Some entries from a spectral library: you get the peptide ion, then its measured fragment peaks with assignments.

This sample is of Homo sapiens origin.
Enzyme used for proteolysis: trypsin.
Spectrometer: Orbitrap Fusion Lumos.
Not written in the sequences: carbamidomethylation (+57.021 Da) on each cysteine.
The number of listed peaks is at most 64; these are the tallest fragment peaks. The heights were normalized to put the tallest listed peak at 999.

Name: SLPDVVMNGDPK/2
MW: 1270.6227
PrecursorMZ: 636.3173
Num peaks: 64
120.08 463
127.09 122
129.10 610 y1-H2O
130.09 142 y1-NH3
131.08 130
132.08 100
136.08 495
136.63 92
141.10 159
147.11 235 y1
154.85 100
159.09 404
159.11 160
173.13 643 a2
175.12 256
180.84 101
185.09 129
187.09 97
187.11 119
199.11 233
201.12 207 b2
213.09 556
226.15 182 y2-H2O
227.10 647
234.15 148
240.13 193
244.17 999 y2
251.15 218
261.16 115
292.13 150
312.15 432 int PDV
326.17 370 int LPD
383.22 215
411.23 207 int PDVV
416.21 118 y4
500.28 165
510.43 119
536.26 346 y10++
546.29 183
601.27 137
608.35 169
618.33 271
661.30 503 y6
760.36 402 y7
765.42 291
824.38 315
828.36 289
836.46 142
845.49 277
846.48 580
859.43 194 y8
889.45 158
926.39 224
945.55 582
971.45 342
974.45 274 y9
979.50 165
999.54 206
1004.54 297
1044.62 391
1071.51 431 y10
1086.47 439
1173.51 234
1266.69 122
Estimated probability: 99%

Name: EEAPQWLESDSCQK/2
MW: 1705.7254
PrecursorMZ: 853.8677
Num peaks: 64
147.11 53 y1
169.10 70 int AP
198.12 113 int PQ-CO
213.09 46
226.12 600 int PQ
231.10 97 a2
240.14 37
241.08 103 b2-H2O
257.16 36 y2-H2O
258.14 54 y2-NH3
259.09 180 b2
268.17 46
275.17 37 y2
297.16 47 int APQ
312.12 61 b3-H2O
328.15 40
351.20 128
354.16 62
361.24 62
372.18 118
412.20 183 int PQW
423.23 46
426.20 50 int EAPQ
435.20 65 y3
441.23 74
482.24 93
483.24 34
494.26 51
522.23 250 y4
525.28 71 int PQWL
555.25 36 b5
569.33 62
587.34 999
595.31 71
631.78 89 y10-H2O++
637.26 96 y5
671.81 34
680.80 112 y11-NH3++
686.41 105
689.31 269 y11++
690.38 53
706.28 39 y6-H2O
708.39 113
723.32 63 b6-H2O
724.29 356 y6
724.82 51 y12++
725.31 87
726.38 31
733.37 31
733.70 54
740.39 47
741.31 44
835.41 97
836.47 45
856.39 40
949.40 33 y8-NH3
966.42 580 y8
1100.04 38
1135.47 35 y9-NH3
1152.50 731 y9
1263.53 102 y10-NH3
1280.55 79 y10
1377.61 298 y11
1449.63 34
Estimated probability: 99%